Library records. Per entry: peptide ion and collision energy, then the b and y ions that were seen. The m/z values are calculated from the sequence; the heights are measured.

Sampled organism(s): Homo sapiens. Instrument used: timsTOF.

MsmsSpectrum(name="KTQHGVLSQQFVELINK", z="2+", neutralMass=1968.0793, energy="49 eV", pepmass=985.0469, mz_values=np.array([487.324,495.267,552.289,616.366,715.435,764.441,851.473,1107.591,1205.652]), intensity_values=np.array([935,677,322,601,505,301,999,580,107]), assignment=["y4","b4","b5","y5","y6","b7","b8","b10","y10"])

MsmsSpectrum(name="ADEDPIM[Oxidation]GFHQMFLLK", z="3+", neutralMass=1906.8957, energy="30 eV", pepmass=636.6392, mz_values=np.array([431.141,520.349,634.320,739.388,796.902,861.423,916.507,918.937,1063.576,1120.597]), intensity_values=np.array([343,325,999,913,625,55,135,515,251,55]), assignment=["b4","y4","y10++","y12++","y13++","y14++","y7","y15++","y8","y9"])

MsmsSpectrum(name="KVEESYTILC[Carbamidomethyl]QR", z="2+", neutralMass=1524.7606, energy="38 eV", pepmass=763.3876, mz_values=np.array([357.213,576.292,689.376,953.487,1040.519,1298.604,1397.673]), intensity_values=np.array([873,999,721,329,266,455,797]), assignment=["b3","y4","y5","y7","y8","y10","y11"])

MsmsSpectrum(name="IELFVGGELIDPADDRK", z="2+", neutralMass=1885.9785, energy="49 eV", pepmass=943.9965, mz_values=np.array([243.134,303.214,356.218,418.241,503.286,533.268,602.355,659.376,701.358,716.398,816.385,845.440,929.469,958.524,1042.553,1228.617,1285.638,1384.707]), intensity_values=np.array([675,580,554,344,425,398,432,378,999,61,479,169,257,992,304,243,405,196]), assignment=["b2","y2","b3","y3","b4","y4","b5","b6","y6","b7","y7","b8","y8","b9","y9","y11","y12","y13"])

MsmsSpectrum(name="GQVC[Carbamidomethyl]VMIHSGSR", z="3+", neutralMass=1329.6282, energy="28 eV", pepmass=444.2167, mz_values=np.array([272.135,319.172,394.198,406.204,443.732,445.186,523.747,543.263,656.347,787.388,788.379,886.456]), intensity_values=np.array([654,508,532,315,386,637,999,614,456,245,339,666]), assignment=["y5++","y3","y7++","y4","y8++","b4","y9++","y5","y6","y7","b7","y8"])

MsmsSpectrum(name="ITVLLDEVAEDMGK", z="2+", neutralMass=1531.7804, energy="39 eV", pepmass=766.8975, mz_values=np.array([204.134,314.207,427.292,650.281,749.350,878.392,993.419,1219.588,1318.656]), intensity_values=np.array([999,341,658,211,414,374,512,309,674]), assignment=["y2","b3","b4","y6","y7","y8","y9","y11","y12"])

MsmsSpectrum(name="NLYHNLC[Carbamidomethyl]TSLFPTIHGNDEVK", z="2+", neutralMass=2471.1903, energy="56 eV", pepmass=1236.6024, mz_values=np.array([642.299,661.315,755.383,798.374,911.458,1109.559,1216.578]), intensity_values=np.array([505,666,193,226,226,999,376]), assignment=["b5","y6","b6","y7","y8","y10","b10"])

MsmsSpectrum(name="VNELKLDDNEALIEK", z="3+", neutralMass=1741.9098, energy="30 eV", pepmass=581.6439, mz_values=np.array([343.161,389.239,456.245,502.324,573.361,621.304,644.343,700.885,702.403,734.388,765.406,812.451,816.446,822.428,927.478,1041.521,1046.500,1159.584]), intensity_values=np.array([429,340,407,755,355,429,289,629,466,533,74,999,488,548,74,511,363,67]), assignment=["b3","y3","b4","y4","y5","b11++","y11++","y12++","y6","b13++","y13++","b7","y7","y14++","b8","b9","y9","y10"])

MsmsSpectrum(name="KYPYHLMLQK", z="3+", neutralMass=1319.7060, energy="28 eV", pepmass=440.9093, mz_values=np.array([275.171,292.166,345.174,388.255,467.236,519.296,552.282,632.380,689.341,769.439,802.425,932.502,1046.549]), intensity_values=np.array([560,999,604,216,528,395,401,146,57,331,305,70,267]), assignment=["y2","b2","b5++","y3","b7++","y4","b4","y5","b5","y6","b6","y7","b8"])

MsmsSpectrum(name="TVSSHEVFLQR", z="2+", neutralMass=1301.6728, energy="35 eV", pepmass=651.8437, mz_values=np.array([416.262,512.246,563.330,641.289,662.398,740.357,791.441,887.426,928.500,1000.510,1015.532,1102.564,1128.568,1201.632]), intensity_values=np.array([556,312,376,691,587,172,999,92,224,284,392,372,216,244]), assignment=["y3","b5","y4","b6","y5","b7","y6","b8","y7","b9","y8","y9","b10","y10"])

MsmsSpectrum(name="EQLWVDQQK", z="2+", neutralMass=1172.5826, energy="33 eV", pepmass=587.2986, mz_values=np.array([258.108,403.230,518.257,557.272,617.325,803.405,916.489,1027.484]), intensity_values=np.array([991,869,519,435,999,579,404,473]), assignment=["b2","y3","y4","b4","y5","y6","y7","b8"])

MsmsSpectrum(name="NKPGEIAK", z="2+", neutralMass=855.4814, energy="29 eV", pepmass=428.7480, mz_values=np.array([243.145,331.234,397.219,460.277,517.298,614.351,639.346,710.383]), intensity_values=np.array([457,356,287,488,395,999,612,960]), assignment=["b2","y3","b4","y4","y5","y6","b6","b7"])

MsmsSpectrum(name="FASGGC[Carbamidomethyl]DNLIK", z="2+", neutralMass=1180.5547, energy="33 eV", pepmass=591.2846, mz_values=np.array([219.113,260.197,306.145,373.281,487.324,580.218,602.351,695.245,762.381,809.288,819.403,876.424,922.372,963.456,1034.494]), intensity_values=np.array([311,311,273,316,160,250,344,306,589,608,363,820,292,999,679]), assignment=["b2","y2","b3","y3","y4","b6","y5","b7","y6","b8","y7","y8","b9","y9","y10"])

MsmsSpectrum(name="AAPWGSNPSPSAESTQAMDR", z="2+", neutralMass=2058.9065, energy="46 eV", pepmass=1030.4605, mz_values=np.array([483.235,492.223,570.267,684.310,721.330,808.362,937.404,1123.517,1376.611]), intensity_values=np.array([511,685,697,999,674,593,662,558,267]), assignment=["b5","y4","b6","b7","y6","y7","y8","b12","y13"])